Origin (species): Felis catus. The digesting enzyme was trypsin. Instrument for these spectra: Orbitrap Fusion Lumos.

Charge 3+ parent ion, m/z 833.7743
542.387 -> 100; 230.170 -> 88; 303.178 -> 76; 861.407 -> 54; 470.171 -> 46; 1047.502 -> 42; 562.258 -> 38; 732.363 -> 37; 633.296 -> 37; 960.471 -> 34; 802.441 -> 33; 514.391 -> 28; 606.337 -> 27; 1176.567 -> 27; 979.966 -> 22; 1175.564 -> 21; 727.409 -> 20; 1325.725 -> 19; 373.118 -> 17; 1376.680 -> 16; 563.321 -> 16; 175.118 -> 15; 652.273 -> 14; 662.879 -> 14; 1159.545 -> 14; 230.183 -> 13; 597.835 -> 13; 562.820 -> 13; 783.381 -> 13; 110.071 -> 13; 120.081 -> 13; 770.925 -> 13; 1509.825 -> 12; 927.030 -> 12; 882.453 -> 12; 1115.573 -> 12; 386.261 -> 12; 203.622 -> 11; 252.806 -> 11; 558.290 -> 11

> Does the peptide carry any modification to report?
Yes, the following: a TMT 6/10/11-plex tag on K3 and carbamidomethylation on C6.

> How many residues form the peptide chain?
It has 22 residues.

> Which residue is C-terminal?
Arginine (R).

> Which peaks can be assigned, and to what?
175.118: y1 +R
303.178: y3 +GA
562.258: y6 +GSD
633.296: y7 +A
732.363: y8 +V
861.407: y9 +E
960.471: y10 +V
1047.502: y11 +S
1175.564: y12 +Q
542.387: b3 +ALK(tmt)
562.820: b8²⁺
606.337: b9²⁺ +S
662.879: b10²⁺ +L
514.391: a3
373.118: int PC(cam)D
470.171: int PPC(cam)D
230.170: tag ion
563.321: b8²⁺ 13C
1176.567: y12 13C

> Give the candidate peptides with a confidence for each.
ALK(tmt)PPC(cam)DLSLQSVEVAGSDGAR (99%)